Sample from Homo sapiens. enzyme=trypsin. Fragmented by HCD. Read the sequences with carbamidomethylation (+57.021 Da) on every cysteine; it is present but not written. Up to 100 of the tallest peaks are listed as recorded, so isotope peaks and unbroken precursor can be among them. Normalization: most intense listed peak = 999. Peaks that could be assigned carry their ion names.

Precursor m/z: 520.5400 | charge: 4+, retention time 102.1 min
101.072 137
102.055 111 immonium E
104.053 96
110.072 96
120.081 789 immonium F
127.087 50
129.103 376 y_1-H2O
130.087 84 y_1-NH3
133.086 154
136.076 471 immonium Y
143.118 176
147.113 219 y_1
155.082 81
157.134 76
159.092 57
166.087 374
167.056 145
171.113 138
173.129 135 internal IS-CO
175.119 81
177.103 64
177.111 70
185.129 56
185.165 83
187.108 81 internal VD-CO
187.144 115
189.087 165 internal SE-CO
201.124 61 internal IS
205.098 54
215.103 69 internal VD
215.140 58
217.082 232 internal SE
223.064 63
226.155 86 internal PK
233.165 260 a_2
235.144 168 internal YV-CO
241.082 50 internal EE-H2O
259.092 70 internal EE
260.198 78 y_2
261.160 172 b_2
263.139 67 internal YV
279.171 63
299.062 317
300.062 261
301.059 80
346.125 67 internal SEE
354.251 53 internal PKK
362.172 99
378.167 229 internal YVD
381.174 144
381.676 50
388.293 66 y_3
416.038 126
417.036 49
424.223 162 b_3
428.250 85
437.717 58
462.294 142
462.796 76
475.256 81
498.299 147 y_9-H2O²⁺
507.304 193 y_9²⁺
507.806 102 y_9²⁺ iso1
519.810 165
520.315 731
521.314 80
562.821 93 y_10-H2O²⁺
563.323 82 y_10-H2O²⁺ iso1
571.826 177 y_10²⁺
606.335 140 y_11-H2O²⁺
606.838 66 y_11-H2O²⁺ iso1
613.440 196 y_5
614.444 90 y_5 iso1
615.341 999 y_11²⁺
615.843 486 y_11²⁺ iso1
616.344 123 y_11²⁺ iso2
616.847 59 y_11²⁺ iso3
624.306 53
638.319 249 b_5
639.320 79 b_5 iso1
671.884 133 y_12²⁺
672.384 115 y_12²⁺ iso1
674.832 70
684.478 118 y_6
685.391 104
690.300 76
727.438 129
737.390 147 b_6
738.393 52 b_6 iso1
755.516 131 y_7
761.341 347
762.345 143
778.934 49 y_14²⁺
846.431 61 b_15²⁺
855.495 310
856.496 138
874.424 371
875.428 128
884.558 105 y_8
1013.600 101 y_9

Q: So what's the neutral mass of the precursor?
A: Taking the proton mass 1.00728 off the m/z and then multiplying by 4 gives 2078.131 Da.

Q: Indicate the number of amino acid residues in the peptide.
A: It contains 18 residues.

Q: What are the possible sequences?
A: FIYVDVISEEEAAPKKIK, probability 99%

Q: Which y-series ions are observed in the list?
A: y1, y2, y3, y5, y6, y7, y8, y9, y10, y11, y12 and y14.

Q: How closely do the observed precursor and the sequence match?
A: m/z (calc) = 520.5398; error = +0.4 ppm.